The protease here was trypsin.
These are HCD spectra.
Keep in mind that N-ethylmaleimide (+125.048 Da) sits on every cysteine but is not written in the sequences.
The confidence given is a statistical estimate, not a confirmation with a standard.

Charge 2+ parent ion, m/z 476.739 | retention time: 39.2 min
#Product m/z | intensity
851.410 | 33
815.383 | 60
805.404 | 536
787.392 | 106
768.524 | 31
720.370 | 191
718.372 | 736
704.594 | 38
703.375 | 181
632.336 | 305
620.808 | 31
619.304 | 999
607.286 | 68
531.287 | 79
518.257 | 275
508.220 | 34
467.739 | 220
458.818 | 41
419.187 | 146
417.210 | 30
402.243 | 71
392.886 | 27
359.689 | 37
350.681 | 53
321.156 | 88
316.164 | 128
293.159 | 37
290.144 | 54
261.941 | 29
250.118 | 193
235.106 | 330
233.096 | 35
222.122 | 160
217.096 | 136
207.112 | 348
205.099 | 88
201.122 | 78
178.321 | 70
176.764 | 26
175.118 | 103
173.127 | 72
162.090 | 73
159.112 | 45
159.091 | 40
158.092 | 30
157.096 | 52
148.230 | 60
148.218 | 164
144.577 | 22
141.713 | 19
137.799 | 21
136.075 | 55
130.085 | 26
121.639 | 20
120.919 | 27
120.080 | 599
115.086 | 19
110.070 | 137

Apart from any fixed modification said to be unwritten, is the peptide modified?
No reportable modification.

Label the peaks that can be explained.
290.14,y2
419.19,y3
518.26,y4
619.30,y5
718.37,y6
359.69,y6++
805.40,y7
235.11,b2
350.68,y6-H2O++
787.39,y7-H2O
217.10,b2-H2O
316.16,b3-H2O
417.21,b4-H2O
207.11,a2
467.74,prec-H2O++
173.13,int. VT-CO
201.12,int. VT
120.08,immonium F

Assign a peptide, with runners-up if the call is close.
FSVTVERD, 99%

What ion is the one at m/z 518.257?
The ion at m/z 518.257 is y4, corresponding to the last 4 residues (VERD), charge 1+.